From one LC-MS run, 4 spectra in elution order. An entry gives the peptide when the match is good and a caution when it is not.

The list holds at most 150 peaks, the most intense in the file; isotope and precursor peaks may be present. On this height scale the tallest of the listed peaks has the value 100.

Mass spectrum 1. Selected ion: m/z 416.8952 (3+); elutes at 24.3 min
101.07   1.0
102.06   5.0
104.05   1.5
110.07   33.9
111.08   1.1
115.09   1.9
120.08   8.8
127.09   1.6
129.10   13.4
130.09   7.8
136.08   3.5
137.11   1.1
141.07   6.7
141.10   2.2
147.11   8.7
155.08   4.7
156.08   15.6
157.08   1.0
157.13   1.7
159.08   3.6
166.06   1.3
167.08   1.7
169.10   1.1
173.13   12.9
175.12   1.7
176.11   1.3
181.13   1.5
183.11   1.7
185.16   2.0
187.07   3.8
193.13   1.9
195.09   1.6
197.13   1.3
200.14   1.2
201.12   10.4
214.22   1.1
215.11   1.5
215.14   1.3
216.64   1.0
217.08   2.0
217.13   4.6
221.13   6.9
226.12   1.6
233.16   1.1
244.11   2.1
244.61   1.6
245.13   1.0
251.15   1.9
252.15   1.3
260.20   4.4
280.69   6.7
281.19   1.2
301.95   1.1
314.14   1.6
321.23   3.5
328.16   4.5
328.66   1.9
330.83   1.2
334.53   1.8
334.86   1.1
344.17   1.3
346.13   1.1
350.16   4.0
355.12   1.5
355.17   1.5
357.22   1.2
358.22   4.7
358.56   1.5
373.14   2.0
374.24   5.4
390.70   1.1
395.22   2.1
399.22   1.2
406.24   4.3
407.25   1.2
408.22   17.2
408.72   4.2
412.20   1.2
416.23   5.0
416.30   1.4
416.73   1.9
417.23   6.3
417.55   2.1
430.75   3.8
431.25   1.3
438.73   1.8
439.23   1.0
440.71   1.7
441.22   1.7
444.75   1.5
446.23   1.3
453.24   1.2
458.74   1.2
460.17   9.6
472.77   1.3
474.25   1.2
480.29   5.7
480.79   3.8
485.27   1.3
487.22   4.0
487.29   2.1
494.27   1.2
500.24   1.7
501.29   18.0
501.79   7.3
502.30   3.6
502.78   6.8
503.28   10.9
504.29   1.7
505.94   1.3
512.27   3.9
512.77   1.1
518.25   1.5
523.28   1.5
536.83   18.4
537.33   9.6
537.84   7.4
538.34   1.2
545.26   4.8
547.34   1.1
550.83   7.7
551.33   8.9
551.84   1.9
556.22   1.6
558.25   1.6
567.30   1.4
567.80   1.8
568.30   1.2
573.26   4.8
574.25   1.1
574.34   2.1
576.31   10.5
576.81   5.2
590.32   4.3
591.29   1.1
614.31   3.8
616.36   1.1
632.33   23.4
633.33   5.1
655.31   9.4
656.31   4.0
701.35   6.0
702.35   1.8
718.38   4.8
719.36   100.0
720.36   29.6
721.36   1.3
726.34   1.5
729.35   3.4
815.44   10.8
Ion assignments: nothing assigned
Candidates, best first: none found

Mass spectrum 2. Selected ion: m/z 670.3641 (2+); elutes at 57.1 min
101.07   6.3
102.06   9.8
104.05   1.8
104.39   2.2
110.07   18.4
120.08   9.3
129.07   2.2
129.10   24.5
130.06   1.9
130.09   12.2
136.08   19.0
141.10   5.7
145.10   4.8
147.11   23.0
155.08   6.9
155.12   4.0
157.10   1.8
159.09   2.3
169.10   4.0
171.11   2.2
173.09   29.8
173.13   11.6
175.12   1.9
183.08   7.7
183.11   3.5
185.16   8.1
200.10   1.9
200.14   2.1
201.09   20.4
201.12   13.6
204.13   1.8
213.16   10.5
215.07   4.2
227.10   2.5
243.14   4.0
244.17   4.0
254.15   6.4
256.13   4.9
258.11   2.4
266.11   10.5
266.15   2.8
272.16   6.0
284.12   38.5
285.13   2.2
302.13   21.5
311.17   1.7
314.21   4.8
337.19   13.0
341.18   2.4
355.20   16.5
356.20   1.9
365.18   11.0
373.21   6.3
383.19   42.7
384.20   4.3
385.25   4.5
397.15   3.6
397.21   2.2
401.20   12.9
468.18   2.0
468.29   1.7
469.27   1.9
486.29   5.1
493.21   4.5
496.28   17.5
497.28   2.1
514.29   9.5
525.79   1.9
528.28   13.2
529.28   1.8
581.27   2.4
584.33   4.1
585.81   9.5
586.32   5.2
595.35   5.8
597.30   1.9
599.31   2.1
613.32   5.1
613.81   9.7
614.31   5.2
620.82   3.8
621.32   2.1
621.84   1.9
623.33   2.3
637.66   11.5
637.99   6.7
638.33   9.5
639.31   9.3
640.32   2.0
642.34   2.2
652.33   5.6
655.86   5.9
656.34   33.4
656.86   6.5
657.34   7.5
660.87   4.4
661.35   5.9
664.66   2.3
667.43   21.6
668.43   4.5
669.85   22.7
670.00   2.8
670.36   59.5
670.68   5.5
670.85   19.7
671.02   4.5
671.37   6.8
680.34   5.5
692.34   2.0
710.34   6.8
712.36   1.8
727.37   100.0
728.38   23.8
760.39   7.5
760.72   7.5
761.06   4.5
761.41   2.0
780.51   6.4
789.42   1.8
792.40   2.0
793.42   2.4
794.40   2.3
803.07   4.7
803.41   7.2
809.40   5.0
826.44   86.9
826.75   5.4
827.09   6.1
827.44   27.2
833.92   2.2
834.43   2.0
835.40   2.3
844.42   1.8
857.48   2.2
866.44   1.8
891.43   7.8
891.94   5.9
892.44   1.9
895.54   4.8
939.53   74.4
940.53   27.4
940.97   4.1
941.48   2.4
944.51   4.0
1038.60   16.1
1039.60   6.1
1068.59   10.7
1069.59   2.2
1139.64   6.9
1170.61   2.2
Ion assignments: nothing assigned
Candidates, best first: no confident match

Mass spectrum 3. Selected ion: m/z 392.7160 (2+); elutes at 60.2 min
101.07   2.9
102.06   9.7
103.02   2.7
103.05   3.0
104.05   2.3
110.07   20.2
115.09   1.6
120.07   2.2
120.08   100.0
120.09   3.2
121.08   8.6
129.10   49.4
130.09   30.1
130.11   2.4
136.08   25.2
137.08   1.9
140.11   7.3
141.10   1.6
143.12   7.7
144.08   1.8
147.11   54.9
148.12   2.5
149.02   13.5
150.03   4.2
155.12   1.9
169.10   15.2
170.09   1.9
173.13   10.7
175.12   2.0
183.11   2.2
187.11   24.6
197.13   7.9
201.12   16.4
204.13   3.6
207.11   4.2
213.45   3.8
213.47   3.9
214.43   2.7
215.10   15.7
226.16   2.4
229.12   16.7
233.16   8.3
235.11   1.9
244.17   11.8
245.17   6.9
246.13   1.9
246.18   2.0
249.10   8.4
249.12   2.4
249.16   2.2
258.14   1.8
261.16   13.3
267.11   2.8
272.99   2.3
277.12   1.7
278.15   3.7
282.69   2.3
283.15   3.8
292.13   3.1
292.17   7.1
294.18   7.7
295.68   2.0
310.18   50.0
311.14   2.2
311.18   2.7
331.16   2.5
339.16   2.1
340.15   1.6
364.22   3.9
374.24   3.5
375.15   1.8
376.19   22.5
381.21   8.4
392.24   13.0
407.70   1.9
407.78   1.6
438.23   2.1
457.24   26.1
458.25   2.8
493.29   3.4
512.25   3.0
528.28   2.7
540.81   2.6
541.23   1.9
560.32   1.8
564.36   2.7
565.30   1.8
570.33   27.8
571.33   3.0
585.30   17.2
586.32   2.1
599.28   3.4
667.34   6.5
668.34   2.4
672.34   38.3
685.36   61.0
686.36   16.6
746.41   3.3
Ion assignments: nothing assigned
Candidates, best first: unknown

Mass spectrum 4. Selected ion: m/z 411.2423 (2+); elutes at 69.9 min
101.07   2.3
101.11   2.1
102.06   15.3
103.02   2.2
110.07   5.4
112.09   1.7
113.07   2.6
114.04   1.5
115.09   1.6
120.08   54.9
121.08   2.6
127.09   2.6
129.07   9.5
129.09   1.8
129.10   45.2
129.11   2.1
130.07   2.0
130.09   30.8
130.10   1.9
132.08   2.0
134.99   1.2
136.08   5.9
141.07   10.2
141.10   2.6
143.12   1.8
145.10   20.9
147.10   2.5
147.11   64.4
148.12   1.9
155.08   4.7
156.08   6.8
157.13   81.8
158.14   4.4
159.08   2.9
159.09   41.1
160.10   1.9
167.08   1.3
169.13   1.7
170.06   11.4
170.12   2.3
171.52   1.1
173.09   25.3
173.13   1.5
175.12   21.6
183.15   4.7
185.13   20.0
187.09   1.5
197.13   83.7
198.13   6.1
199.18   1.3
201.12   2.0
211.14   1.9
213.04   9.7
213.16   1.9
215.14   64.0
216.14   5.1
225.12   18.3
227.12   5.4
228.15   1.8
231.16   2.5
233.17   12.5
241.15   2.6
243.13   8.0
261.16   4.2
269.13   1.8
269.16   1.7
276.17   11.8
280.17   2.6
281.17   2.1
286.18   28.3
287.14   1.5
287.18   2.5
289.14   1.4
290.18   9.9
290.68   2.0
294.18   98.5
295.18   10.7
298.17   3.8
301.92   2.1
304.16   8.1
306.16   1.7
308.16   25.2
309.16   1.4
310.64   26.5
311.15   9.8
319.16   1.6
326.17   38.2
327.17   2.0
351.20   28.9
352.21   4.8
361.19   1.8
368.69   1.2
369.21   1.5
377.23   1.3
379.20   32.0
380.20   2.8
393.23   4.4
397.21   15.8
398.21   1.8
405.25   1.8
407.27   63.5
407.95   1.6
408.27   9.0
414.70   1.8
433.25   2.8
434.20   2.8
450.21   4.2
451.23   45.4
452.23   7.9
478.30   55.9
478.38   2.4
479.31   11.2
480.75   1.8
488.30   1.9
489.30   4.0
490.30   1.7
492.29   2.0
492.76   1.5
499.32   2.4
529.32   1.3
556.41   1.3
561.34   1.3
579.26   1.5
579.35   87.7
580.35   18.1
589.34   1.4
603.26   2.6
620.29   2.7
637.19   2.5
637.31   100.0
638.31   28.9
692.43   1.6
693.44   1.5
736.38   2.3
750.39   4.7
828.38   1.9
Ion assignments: {"101.11": "Imm-K", "102.06": "a_1", "120.08": "Imm-F", "121.08": "Imm-F isotope", "129.10": "y_1-H2O", "130.09": "y_1-NH3", "145.10": "int(TA-CO)", "147.11": "y_1", "148.12": "y_1 isotope", "155.08": "int(TA-H2O)", "157.13": "int(AL-CO)", "158.14": "int(AL-CO) isotope", "173.09": "int(TA)", "185.13": "int(AL)", "215.14": "a_2", "216.14": "a_2 isotope", "225.12": "b_2-H2O", "233.17": "int(LF-CO)", "243.13": "b_2", "261.16": "int(LF)", "276.17": "y_2-H2O", "281.17": "y_5-H2O²⁺", "286.18": "int(LTA)", "287.18": "int(LTA) isotope", "290.18": "y_5²⁺", "290.68": "y_5²⁺ isotope", "294.18": "y_2", "295.18": "y_2 isotope", "326.17": "b_3-H2O", "327.17": "b_3-H2O isotope", "397.21": "b_4-H2O", "398.21": "b_4-H2O isotope", "407.27": "y_3", "408.27": "y_3 isotope", "433.25": "int(TALF)", "478.30": "y_4", "479.31": "y_4 isotope", "561.34": "y_5-H2O", "579.35": "y_5", "580.35": "y_5 isotope", "692.43": "y_6"}
Candidates, best first:
1) ELTALFK: 0.95

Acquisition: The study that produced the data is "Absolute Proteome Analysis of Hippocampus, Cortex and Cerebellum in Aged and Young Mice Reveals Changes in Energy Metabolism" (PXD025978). The material is from Mus musculus. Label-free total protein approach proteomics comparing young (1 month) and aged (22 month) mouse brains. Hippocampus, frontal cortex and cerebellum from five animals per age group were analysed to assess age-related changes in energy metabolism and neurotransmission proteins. The sample: strain: C57BL/10J; extract: SDS lysate, MED FASP LysC and trypsin digest. Proteins were digested with trypsin. Peptides were fragmented with HCD and the spectra were recorded on Q Exactive HF.